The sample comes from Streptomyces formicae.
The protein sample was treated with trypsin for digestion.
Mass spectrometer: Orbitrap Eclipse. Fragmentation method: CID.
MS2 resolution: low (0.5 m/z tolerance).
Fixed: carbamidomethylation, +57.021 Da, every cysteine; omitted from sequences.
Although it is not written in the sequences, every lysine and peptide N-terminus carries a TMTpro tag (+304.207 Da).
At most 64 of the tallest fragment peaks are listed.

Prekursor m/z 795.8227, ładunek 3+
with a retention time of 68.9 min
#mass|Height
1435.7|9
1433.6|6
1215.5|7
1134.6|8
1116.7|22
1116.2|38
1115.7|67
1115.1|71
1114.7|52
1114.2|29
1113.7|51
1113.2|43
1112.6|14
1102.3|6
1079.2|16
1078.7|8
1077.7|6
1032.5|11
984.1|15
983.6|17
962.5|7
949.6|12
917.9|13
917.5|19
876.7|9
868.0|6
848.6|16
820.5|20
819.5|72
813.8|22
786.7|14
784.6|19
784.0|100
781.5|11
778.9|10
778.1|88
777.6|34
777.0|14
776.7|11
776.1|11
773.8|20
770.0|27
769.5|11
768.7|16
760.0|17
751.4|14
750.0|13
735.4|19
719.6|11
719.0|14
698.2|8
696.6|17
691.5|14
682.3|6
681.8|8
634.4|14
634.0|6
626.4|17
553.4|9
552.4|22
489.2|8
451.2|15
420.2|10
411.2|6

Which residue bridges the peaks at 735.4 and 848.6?
Here the gap is 113.2, a match for leucine or isoleucine (L/I) with its residue mass of 113.1.

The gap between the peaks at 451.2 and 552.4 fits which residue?
The gap equals 101.2 and corresponds to threonine (T), which has a residue mass of 101.0.

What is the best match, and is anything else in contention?
DLTTITGQKPAVTK
Chance of being right: 0.99

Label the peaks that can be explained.
  420.2 b(1)
  451.2 y(1)
  552.4 y(2)
  553.4 y(2) 13C
  626.4 y(6)(2+)
  634.4 b(3)
  719.0 y(8)(2+)
  735.4 b(4)
  784.0 b(9)(2+)
  819.5 y(5)
  820.5 y(5) 13C
  848.6 b(5)
  876.7 y(11)(2+)
  917.5 b(12)(2+)
  949.6 b(6)
  983.6 y(13)(2+)
  1134.6 b(8)

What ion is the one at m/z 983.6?
m/z: 983.6 | Ion: y(13)(2+) | Description: the last 13 residues (LTTITGQKPAVTK), charge 2+